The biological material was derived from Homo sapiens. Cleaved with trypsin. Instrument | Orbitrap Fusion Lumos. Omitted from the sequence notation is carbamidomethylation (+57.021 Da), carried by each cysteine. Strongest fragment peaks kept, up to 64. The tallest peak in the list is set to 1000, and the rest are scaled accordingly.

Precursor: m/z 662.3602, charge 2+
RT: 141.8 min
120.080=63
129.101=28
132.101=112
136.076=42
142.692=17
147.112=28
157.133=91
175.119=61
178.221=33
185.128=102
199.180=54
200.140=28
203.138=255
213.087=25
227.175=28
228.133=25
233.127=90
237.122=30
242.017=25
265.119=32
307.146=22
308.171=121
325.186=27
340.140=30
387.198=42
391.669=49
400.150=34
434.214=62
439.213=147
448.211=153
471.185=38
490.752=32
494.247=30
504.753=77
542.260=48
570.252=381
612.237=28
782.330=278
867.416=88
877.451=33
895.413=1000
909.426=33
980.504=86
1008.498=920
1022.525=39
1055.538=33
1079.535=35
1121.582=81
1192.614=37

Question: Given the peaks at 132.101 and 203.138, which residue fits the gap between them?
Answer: Between the peaks lies a gap of 71.037, matching alanine (A), for which the residue mass is 71.037.

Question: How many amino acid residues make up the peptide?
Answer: 12 residues in total.

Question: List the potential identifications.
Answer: VAHMMPDILLAL (prob. 99%)

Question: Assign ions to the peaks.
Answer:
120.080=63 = unknown
129.101=28 = unknown
132.101=112 = y1
136.076=42 = unknown
142.692=17 = unknown
147.112=28 = unknown
157.133=91 = unknown
175.119=61 = unknown
178.221=33 = unknown
185.128=102 = y2-H2O
199.180=54 = internal IL-CO
200.140=28 = unknown
203.138=255 = y2
213.087=25 = internal PD
227.175=28 = internal IL
228.133=25 = unknown
233.127=90 = unknown
237.122=30 = unknown
242.017=25 = unknown
265.119=32 = unknown
307.146=22 = unknown
308.171=121 = b3
325.186=27 = unknown
340.140=30 = internal AHM
387.198=42 = unknown
391.669=49 = b7 2+
400.150=34 = unknown
434.214=62 = unknown
439.213=147 = b4
448.211=153 = b8 2+
471.185=38 = internal AHMM
490.752=32 = unknown
494.247=30 = unknown
504.753=77 = b9 2+
542.260=48 = a5
570.252=381 = b5
612.237=28 = unknown
782.330=278 = b7
867.416=88 = a8
877.451=33 = unknown
895.413=1000 = b8
909.426=33 = unknown
980.504=86 = a9
1008.498=920 = b9
1022.525=39 = unknown
1055.538=33 = unknown
1079.535=35 = unknown
1121.582=81 = b10
1192.614=37 = b11

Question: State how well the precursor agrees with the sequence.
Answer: The theoretical m/z is 662.3618, which gives an error of -2.4 ppm.

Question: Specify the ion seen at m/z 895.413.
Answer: m/z 895.413 corresponds to b8, i.e. the first 8 residues (VAHMMPDI), charge 1+.

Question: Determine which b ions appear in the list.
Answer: b3, b4, b5, b7, b8, b9, b10 and b11.

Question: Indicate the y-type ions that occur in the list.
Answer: y1 and y2.